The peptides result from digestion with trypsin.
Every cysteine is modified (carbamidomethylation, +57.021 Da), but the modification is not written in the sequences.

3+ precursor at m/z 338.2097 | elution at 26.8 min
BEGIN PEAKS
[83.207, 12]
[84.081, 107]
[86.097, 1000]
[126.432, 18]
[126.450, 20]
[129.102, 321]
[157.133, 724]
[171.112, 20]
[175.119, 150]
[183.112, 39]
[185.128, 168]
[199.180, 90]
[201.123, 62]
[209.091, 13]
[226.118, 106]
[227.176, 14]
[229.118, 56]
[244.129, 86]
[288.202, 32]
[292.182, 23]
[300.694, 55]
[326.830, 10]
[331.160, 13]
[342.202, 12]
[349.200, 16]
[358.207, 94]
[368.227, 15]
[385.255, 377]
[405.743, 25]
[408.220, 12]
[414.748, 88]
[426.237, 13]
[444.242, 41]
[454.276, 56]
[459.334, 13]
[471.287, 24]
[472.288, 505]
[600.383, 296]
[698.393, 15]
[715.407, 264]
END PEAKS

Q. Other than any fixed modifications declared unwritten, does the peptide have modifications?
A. The answer is no.

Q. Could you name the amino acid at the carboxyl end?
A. Arginine (R)

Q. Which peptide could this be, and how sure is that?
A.
* ALLDKSPLR	confident, 99%

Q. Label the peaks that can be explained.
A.
- y1, 175.119
- y2, 288.202
- y3, 385.255
- y4, 472.288
- y5, 600.383
- y5^2, 300.694
- y6, 715.407
- y6^2, 358.207
- y7^2, 414.748
- y8^2, 471.287
- b2, 185.128
- y3-NH3, 368.227
- y4-H2O, 454.276
- y5-NH3^2, 292.182
- y6-H2O^2, 349.200
- y7-H2O^2, 405.743
- a2, 157.133
- int LL-CO, 199.180
- int LD-CO, 201.123
- int LL, 227.176
- int LD, 229.118
- int DK, 244.129
- int DKS, 331.160
- int LLD, 342.202
- int LDKS, 444.242
- imm(K-NH3), 84.081
- imm(L/I), 86.097

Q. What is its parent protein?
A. C3H1-type domain-containing protein (SMACR_02479, A0A8S8ZN03), residues 224 to 232.

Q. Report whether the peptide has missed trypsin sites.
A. 1 altogether: after K5.